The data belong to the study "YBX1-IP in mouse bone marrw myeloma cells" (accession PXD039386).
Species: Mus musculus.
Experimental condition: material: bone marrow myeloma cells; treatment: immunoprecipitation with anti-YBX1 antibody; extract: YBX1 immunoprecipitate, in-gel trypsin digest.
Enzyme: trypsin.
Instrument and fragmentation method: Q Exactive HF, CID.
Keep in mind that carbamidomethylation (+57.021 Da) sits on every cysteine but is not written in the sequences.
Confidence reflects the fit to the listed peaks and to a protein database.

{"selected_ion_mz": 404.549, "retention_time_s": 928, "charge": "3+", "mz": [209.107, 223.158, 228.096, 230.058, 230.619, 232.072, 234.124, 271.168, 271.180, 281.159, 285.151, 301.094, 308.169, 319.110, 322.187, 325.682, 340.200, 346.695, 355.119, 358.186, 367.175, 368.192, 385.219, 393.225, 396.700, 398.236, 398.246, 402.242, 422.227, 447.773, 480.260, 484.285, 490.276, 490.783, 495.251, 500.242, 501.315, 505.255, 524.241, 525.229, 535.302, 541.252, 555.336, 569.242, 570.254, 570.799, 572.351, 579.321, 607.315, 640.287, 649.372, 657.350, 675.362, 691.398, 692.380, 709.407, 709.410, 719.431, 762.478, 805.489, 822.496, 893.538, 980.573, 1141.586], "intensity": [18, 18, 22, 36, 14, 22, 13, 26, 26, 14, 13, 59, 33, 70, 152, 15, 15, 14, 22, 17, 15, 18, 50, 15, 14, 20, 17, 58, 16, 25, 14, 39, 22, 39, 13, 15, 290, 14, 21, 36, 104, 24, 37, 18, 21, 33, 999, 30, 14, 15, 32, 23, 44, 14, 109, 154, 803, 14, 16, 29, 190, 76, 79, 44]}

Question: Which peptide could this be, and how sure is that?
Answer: ACSAIHAVNLR
Certainty: secure
Next best: -

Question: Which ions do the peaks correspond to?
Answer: [(402.242, "y3"), (501.315, "y4"), (572.351, "y5"), (709.410, "y6"), (822.496, "y7"), (893.538, "y8"), (980.573, "y9"), (490.783, "y9++"), (570.799, "y10++"), (232.072, "b2"), (319.110, "b3"), (640.287, "b6"), (271.180, "y2-NH3"), (385.219, "y3-NH3"), (484.285, "y4-NH3"), (555.336, "y5-NH3"), (692.380, "y6-NH3"), (346.695, "y6-NH3++"), (301.094, "b3-H2O"), (396.700, "b8-H2O++"), (308.169, "internal HAV"), (322.187, "internal AIH"), (393.225, "internal AIHA")]

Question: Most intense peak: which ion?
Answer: m/z 572.351 is y5: the last 5 residues (AVNLR), charge 1+.

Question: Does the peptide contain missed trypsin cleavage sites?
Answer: No missed sites.

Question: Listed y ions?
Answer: y3, y4, y5, y6, y7, y8, y9 and y10.

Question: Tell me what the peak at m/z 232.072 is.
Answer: m/z 232.072 is labelled b2, which refers to the first 2 residues (AC), charge 1+.